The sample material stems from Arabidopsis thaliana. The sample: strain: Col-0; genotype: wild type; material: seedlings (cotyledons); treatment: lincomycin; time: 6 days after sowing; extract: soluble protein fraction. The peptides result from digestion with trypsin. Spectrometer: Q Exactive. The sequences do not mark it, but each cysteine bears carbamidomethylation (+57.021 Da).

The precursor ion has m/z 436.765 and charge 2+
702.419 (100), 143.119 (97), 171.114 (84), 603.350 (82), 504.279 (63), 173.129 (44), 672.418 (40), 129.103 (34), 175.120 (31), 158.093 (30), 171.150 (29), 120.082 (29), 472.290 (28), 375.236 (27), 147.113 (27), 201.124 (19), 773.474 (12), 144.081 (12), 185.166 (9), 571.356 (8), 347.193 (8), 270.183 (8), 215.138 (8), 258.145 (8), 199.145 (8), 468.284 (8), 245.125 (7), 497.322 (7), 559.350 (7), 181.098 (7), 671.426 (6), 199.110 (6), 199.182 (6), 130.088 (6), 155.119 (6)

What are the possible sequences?
AVVVEISR [99%]

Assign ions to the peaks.
143.12 a2 | 158.09 y1-NH3 | 171.11 b2 | 171.15 internal VV-CO | 173.13 internal IS-CO | 175.12 y1 | 199.15 internal VV | 201.12 internal IS | 245.13 y2-NH3 | 270.18 b3 | 375.24 y3 | 504.28 y4 | 603.35 y5 | 702.42 y6

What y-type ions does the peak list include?
y1, y3, y4, y5 and y6.